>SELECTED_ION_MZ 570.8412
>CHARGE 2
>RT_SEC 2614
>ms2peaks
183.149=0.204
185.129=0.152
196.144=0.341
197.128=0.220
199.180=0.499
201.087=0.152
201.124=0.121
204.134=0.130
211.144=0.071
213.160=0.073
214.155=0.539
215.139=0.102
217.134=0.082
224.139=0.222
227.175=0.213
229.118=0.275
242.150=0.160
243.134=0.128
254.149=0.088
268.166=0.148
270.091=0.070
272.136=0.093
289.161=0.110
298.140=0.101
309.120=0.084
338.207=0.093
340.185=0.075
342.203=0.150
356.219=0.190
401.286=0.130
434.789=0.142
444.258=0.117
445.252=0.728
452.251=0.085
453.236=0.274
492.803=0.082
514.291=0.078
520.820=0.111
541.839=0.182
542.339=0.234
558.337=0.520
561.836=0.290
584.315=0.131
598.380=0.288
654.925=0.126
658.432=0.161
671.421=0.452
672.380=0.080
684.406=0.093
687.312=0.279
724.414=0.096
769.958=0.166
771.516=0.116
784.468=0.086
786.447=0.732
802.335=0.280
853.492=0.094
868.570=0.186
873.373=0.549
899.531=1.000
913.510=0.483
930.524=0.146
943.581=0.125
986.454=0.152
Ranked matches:
- QIIDLIGVNR | confident, 99%
Chemical formula: C50H89N15O15 | Theoretical neutral mass: 1139.6663 Da | Matched intensity: 40% | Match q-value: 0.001 | Protein: Elongation factor 4 (lepA, Q8KCH0) | Protein positions: 154-163 | Order not shown by the fragments: Q1-I2, G7-V8, N9-R10
Peak annotations: 289.161 y2 | 445.252 y4 | 558.337 y5 | 671.421 y6 | 786.447 y7 | 899.531 y8 | 242.150 b2 | 272.136 y2-NH3 | 224.139 b2-H2O | 338.207 b3-NH3 | 452.251 b4-H2O | 453.236 b4-NH3 | 214.155 a2 | 561.836 parent-H2O²⁺ | 342.203 int IID

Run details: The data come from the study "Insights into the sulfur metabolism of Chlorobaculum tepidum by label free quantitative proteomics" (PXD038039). Species sampled: Chlorobaculum tepidum TLS. Conditions of this sample: material: extracellular sulfur globules; time: 40 hours post incubation. enzyme=trypsin. Fragmentation used: HCD.